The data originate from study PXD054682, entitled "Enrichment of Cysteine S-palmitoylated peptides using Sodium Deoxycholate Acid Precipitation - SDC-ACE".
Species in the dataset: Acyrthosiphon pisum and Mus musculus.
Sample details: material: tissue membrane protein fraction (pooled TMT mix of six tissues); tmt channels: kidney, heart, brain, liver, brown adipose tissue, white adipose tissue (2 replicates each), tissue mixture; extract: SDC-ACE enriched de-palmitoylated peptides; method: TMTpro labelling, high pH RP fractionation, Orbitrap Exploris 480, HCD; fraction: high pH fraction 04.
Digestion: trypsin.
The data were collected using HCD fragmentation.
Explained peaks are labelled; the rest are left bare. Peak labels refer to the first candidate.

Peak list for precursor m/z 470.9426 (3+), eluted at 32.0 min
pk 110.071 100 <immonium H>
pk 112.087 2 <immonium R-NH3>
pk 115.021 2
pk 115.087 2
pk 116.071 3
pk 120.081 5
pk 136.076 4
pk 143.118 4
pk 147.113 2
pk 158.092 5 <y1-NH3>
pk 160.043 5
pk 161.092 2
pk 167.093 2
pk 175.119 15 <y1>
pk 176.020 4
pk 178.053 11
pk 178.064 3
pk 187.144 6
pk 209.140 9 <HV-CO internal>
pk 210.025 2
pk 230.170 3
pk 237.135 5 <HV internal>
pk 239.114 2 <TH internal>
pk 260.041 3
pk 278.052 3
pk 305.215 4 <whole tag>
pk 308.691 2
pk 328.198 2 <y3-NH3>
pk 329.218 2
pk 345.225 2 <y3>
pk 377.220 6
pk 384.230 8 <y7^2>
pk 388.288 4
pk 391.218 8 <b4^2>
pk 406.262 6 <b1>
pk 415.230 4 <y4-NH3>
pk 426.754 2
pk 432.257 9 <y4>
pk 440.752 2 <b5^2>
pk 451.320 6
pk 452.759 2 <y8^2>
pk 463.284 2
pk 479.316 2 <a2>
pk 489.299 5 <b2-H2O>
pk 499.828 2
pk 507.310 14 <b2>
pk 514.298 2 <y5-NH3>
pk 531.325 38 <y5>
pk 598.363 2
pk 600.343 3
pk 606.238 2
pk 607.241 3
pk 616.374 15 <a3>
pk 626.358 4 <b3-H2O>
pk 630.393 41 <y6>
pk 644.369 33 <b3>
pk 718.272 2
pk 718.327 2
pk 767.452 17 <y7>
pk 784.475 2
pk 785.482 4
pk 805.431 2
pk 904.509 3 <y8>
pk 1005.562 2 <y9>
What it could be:
1) [TMTpro]-TTHHVVSGLR, 0.99
PTMs: a TMTpro tag on the N-terminus
Molecular formula: C55[13C]7H104N18[15N]2O17
Precursor error: -0.3 ppm
Share of listed intensity explained: 76%
Bond coverage: 8 of 9
Taxon: Mus musculus
Measured neutral mass: 1409.806 Da